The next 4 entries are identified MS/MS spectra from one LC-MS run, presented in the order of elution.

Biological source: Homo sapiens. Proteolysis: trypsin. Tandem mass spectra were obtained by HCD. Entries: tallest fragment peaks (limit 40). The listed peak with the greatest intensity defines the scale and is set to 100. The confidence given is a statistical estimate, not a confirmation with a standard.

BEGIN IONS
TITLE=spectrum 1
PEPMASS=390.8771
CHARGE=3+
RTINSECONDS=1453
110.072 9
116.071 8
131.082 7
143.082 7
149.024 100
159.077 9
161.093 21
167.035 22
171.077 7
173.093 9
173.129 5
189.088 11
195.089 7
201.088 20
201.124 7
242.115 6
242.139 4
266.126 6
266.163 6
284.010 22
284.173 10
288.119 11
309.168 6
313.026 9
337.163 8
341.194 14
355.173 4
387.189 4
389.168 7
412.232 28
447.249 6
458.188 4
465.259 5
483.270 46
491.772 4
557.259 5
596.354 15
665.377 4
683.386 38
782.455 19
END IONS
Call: TSAQ(+0.98)VSLAAGHK
Posterior probability: 0.99
Chemical formula: C49H83N15O18
Precursor mass error: +4.6 ppm
Species: Homo sapiens
Observed mass: 1169.609 Da
Ions assigned:
- y2, 284.17
- y3, 341.19
- y4, 412.23
- y5, 483.27
- y5++, 242.14
- y6, 596.35
- y7, 683.39
- y8, 782.46
- y10++, 491.77
- b2, 189.09
- b4, 389.17
- y2-H2O, 266.16
- y7-H2O, 665.38
- y9-H2O++, 447.25
- b2-H2O, 171.08
- b3-H2O, 242.12
- b6-H2O, 557.26
- a2, 161.09
- internal-SA-CO, 131.08
- internal-AA, 143.08
- internal-SA, 159.08
- internal-AQ(+0.98)-CO, 173.09
- internal-SL-CO, 173.13
- internal-GH, 195.09
- internal-AQ(+0.98), 201.09
- internal-SL, 201.12
- internal-AGH, 266.13
- internal-SAQ(+0.98), 288.12
- internal-AAGH, 337.16
- internal-SAQ(+0.98)V, 387.19
- imm. H, 110.07

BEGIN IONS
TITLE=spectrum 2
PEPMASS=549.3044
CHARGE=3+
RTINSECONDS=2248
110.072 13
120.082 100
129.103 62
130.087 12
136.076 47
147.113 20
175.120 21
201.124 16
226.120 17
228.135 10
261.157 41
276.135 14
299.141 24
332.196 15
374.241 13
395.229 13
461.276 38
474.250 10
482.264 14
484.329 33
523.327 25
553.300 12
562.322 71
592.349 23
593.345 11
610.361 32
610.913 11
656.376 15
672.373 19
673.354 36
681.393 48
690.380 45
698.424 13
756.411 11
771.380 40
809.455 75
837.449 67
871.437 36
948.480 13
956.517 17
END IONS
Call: KPPSISAQFQTSLNK
Posterior probability: 0.99
Chemical formula: C73H120N20O23
Precursor mass error: +4.8 ppm
Species: Homo sapiens
Observed mass: 1644.891 Da
Ions assigned:
- y1, 147.11
- y2, 261.16
- y3, 374.24
- y4, 461.28
- y5, 562.32
- y6, 690.38
- y7, 837.45
- b5, 523.33
- b6, 610.36
- b7, 681.39
- b8, 809.46
- b9, 956.52
- y1-H2O, 129.10
- y1-NH3, 130.09
- y6-H2O, 672.37
- y6-NH3, 673.35
- y8-NH3, 948.48
- y8-H2O++, 474.25
- b6-H2O, 592.35
- b7-H2O++, 332.20
- internal-SI, 201.12
- internal-LN, 228.14
- internal-QF, 276.14
- internal-PPSI, 395.23
- internal-PPSIS, 482.26
- internal-PPSISA, 553.30
- imm. F, 120.08

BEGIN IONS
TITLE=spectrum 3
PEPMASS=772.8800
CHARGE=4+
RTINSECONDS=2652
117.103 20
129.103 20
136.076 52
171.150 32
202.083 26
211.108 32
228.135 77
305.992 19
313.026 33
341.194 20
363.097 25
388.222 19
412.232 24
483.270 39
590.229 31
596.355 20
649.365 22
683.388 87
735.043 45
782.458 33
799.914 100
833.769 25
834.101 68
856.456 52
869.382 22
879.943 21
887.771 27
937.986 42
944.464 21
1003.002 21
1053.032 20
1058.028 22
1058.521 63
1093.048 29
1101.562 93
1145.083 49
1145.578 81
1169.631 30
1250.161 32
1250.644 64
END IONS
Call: VQSN(+0.98)C(+57.02)PLSPTEYLGEDKTSAQVSLAAGHK
Posterior probability: 0.98
Chemical formula: C131H210N36O48S
Precursor mass error: +2.9 ppm
Species: Homo sapiens
Observed mass: 3087.491 Da
Ions assigned:
- y3, 341.19
- y4, 412.23
- y5, 483.27
- y6, 596.36
- y7, 683.39
- y8, 782.46
- y12, 1169.63
- y13++, 649.37
- y16++, 799.91
- y17++, 856.46
- y18++, 937.99
- y20++, 1053.03
- y21++, 1101.56
- y22++, 1145.08
- y24+++, 833.77
- b2, 228.14
- b5, 590.23
- y1-H2O, 129.10
- y21-NH3++, 1093.05
- b2-NH3, 211.11
- b8-H2O, 869.38
- internal-SN(+0.98)C(+57.02), 363.10
- internal-KTSA, 388.22
- imm. Y, 136.08
- y24+++ isotope, 834.10
- y22++ isotope, 1145.58

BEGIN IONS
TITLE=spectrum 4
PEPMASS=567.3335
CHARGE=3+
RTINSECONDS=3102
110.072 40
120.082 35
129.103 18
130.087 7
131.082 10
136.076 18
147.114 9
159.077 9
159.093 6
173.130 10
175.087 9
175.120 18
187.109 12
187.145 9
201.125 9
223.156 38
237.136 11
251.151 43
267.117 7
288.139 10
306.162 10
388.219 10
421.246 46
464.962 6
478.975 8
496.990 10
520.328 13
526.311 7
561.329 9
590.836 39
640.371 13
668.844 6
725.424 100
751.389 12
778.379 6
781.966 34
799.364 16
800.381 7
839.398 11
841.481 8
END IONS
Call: HLGLVPLEPGGWLRR
Posterior probability: 0.90
Chemical formula: C79H126N24O18
Precursor mass error: +6.2 ppm
Species: Homo sapiens
Observed mass: 1698.979 Da
Ions assigned:
- y1, 175.12
- y7, 841.48
- y7++, 421.25
- y10++, 590.84
- y11++, 640.37
- y13++, 725.42
- y14++, 781.97
- b2, 251.15
- b5, 520.33
- a2, 223.16
- prec-H2O+++, 561.33
- imm. H, 110.07
- imm. W, 159.09